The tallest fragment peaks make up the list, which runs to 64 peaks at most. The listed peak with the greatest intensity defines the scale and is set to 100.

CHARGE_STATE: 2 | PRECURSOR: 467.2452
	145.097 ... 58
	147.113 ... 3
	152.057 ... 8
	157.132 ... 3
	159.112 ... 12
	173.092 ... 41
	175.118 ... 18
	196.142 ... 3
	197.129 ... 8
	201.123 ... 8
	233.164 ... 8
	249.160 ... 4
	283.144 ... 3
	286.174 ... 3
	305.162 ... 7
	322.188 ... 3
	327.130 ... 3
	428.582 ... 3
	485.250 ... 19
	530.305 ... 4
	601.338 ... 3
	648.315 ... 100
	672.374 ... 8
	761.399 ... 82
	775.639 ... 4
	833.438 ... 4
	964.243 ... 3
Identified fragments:
175.118	y1
322.188	y2
485.250	y3
648.315	y4
761.399	y5
173.092	b2
286.174	b3
305.162	y2-NH3
145.097	a2
Top hit: TAIYYFR
Match probability: 99%
PTMs: none; Elemental formula: C46H64N10O11; Monoisotopic mass: 932.4756 Da; Precursor error: +0.3 ppm; Bonds covered: 5 of 6; Organism: Caenorhabditis elegans; Order not fixed by the main ion series: T1-A2

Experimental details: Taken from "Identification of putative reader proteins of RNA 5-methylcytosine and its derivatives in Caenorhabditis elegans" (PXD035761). The sample was prepared from Caenorhabditis elegans. Recorded for this sample: material: whole worm lysate, RNA bait pulldown; time: gravid adult; medium: NGM plates with E. coli HB101. Protease used: trypsin. Instrument for these spectra: Q Exactive. Processing: isotope clusters collapsed and converted to charge 1; other peaks left as measured.